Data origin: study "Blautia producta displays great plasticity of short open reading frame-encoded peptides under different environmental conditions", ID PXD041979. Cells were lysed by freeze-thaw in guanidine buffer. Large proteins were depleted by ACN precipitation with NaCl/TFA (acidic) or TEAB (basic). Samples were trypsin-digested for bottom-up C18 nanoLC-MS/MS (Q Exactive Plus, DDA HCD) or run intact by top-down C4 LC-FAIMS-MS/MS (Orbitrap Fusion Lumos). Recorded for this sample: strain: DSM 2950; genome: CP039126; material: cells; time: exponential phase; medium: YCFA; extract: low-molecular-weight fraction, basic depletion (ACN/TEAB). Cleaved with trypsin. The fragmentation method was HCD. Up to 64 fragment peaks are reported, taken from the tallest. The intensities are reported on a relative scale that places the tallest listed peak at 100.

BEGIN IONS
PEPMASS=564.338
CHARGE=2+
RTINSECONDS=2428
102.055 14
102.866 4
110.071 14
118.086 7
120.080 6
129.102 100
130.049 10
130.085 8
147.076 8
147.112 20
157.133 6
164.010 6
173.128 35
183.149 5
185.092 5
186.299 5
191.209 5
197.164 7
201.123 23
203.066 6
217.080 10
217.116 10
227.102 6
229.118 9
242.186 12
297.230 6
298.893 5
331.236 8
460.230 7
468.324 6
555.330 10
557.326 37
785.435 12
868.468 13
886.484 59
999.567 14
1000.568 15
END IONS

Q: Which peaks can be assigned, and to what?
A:
y1-H2O 129.102
y8 886.484
y5 557.326
y1 147.112
y9 13C 1000.568
y9 999.567
immonium E 102.055
b8 868.468
b2 242.186
y7 785.435
p-H2O++ 555.330
y1-NH3 130.085
y3 331.236

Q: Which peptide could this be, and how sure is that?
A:
  KLTVEPEALK (99%)

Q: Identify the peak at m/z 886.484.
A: The ion at m/z 886.484 is y8, corresponding to the last 8 residues (TVEPEALK), charge 1+.

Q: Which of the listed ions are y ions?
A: y1, y3, y5, y7, y8 and y9.

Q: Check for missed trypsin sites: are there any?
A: 1 found, after K1.